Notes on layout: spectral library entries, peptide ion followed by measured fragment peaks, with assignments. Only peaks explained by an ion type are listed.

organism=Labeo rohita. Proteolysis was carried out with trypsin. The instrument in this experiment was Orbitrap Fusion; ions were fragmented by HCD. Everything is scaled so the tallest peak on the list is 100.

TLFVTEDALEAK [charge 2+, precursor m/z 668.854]
187.143 ... 100 <a2>
876.424 ... 61 <y8>
215.137 ... 53 <b2>
1122.558 ... 46 <y10>
120.080 ... 35 <imm F>
975.491 ... 31 <y9>
219.148 ... 27 <int(FV-CO)>
362.205 ... 19 <b3>
775.377 ... 11 <y7>
129.101 ... 11 <y1-H2O>
218.148 ... 9 <y2>
646.334 ... 9 <y6>
247.142 ... 8 <int(FV)>
347.190 ... 8 <y3>
531.311 ... 8 <y5>
261.155 ... 6 <int(LF)>
147.111 ... 6 <y1>
460.274 ... 5 <y4>
329.179 ... 4 <y3-H2O>
Chance of being right: 99%

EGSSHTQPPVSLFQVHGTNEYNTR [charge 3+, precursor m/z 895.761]
979.981 ... 100 <y17²⁺>
954.419 ... 53 <y8>
1091.477 ... 49 <y9>
727.296 ... 38 <b7>
709.285 ... 30 <b7-H2O>
546.244 ... 28 <y9²⁺>
889.750 ... 26 <precursor-H2O³⁺>
897.412 ... 25 <y7>
110.070 ... 19 <imm H>
1190.544 ... 18 <y10>
599.240 ... 15 <b6>
1035.499 ... 15 <y18-NH3²⁺>
498.191 ... 14 <b5>
120.080 ... 11 <imm F>
581.228 ... 11 <b6-H2O>
1094.522 ... 10 <y19²⁺>
931.453 ... 9 <y16²⁺>
1318.601 ... 9 <y11>
470.198 ... 9 <a5>
601.790 ... 8 <b12-H2O²⁺>
480.181 ... 8 <b5-H2O>
553.265 ... 8 <y4>
971.472 ... 8 <y17-NH3²⁺>
833.396 ... 7 <y14²⁺>
1020.478 ... 6 <b10>
276.133 ... 6 <int(FQ)>
1465.663 ... 6 <y12>
230.112 ... 6 <int(TQ)>
Chance of being right: 99%